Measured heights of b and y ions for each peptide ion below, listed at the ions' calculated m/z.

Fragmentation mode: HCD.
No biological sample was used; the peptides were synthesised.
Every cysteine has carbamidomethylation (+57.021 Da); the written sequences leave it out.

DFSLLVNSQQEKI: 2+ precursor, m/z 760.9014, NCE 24
132.1019 1 y1
260.1969 29 y2
263.1026 27 b2
350.1347 48 b3
389.2395 13 y3
463.2187 46 b4
517.2980 14 y4
529.7957 5 y9^2+
576.3028 58 b5
586.3377 8 y10^2+
629.8537 9 y11^2+
645.3566 10 y5
675.3712 28 b6
695.3541 2 b12^2+
703.3879 2 y12^2+
732.3887 26 y6
789.4141 5 b7
846.4316 95 y7
876.4462 3 b8
945.5000 100 y8
1004.5048 2 b9
1058.5841 61 y9
1132.5634 4 b10
1171.6681 10 y10
1258.7002 12 y11
1261.6060 5 b11

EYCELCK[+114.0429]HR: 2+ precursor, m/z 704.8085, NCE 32
175.1190 32 y1
293.1132 15 b2
312.1779 41 y2
414.2189 8 y5^2+
453.1439 16 b3
554.3157 35 y3
558.7555 66 y7^2+
582.1865 9 b4
640.2872 21 y8^2+
695.2705 3 b5
714.3464 100 y4
827.4305 79 y5
956.4731 65 y6
1116.5037 76 y7
1234.4979 6 b8

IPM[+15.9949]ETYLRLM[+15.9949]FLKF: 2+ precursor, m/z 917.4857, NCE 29
211.1441 9 b2
294.1812 41 y2
407.2653 9 y3
487.2221 6 b4
554.3337 9 y4
588.2698 3 b5
640.8225 6 b10^2+
701.3691 3 y5
714.3567 41 b11^2+
738.8996 12 y11^2+
770.8987 26 b12^2+
812.4173 9 y12^2+
834.9462 38 b13^2+
860.9437 100 y13^2+
970.5543 9 y7
1020.5182 6 b8
1083.6383 6 y8
1133.6023 3 b9
1246.7017 9 y9
1280.6377 6 b10
1347.7494 6 y10
1427.7062 6 b11
1476.7920 21 y11
1540.7902 15 b12
1623.8274 6 y12

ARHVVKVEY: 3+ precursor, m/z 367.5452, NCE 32
182.0812 63 y1
183.1059 25 b3^2+
228.1455 50 b2
232.6400 11 b4^2+
282.1743 9 b5^2+
346.2217 12 b6^2+
365.2044 100 b3
395.7560 27 b7^2+
410.1922 3 y3
460.2773 9 b8^2+
464.2728 46 b4
538.2871 13 y4
563.3412 84 b5
637.3555 11 y5
691.4362 27 b6

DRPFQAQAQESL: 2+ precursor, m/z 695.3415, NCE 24
132.1019 20 y1
219.1339 81 y2
272.1353 43 b2
348.1765 27 y3
358.1797 4 b6^2+
422.2090 12 b7^2+
457.7276 31 b8^2+
476.2351 17 y4
516.2565 14 b4
521.7569 42 b9^2+
547.2722 17 y5
586.2782 100 b10^2+
629.7942 54 b11^2+
644.3151 41 b5
675.3308 7 y6
715.3522 30 b6
746.3679 9 y7
843.4108 72 b7
874.4265 3 y8
914.4479 57 b8
1042.5065 61 b9
1118.5476 13 y10
1171.5491 45 b10
1258.5811 4 b11